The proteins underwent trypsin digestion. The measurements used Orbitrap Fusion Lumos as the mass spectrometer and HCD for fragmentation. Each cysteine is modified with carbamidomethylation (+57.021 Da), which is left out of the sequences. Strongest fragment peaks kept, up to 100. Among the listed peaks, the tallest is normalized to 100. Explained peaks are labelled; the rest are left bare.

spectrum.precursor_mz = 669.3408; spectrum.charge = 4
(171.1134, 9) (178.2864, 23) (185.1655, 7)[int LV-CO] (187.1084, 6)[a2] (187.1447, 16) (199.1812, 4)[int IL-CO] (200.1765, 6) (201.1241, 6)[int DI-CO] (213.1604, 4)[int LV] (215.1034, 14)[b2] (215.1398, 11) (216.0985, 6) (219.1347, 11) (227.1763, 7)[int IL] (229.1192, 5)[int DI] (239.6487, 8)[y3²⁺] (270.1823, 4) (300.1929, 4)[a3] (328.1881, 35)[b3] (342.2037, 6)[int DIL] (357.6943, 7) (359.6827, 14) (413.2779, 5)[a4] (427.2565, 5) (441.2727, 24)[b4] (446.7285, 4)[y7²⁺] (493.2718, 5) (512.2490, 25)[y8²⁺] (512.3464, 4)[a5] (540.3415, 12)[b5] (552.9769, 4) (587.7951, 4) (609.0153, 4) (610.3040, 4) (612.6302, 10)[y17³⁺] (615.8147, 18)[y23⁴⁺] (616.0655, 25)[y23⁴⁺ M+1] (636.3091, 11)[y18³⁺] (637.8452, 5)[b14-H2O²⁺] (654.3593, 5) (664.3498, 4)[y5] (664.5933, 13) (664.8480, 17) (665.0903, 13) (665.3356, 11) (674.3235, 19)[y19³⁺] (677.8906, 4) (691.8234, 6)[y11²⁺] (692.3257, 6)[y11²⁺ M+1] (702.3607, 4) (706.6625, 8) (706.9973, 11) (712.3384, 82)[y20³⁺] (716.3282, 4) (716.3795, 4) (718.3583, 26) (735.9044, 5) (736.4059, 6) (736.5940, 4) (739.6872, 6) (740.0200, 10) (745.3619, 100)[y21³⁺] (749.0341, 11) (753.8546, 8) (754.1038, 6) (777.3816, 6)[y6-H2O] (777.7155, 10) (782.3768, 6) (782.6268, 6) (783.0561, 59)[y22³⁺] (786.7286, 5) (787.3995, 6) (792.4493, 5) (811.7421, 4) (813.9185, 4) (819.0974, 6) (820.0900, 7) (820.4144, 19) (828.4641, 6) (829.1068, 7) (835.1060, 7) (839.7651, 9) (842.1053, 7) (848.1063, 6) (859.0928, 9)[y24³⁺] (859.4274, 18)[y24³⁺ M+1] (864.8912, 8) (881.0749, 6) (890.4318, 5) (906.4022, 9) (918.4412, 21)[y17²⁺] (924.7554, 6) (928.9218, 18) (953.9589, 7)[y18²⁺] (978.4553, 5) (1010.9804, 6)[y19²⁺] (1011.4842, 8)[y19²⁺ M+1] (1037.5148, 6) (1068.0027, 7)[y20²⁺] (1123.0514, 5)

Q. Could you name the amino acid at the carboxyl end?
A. Arginine, i.e. R.

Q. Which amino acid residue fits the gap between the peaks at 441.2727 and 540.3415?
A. They sit 99.0688 apart, and that matches valine (V) (residue mass 99.0684).

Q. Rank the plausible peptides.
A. VDILVNNAGGGGPKPFDMPMADFRR
How sure: near certain, 99%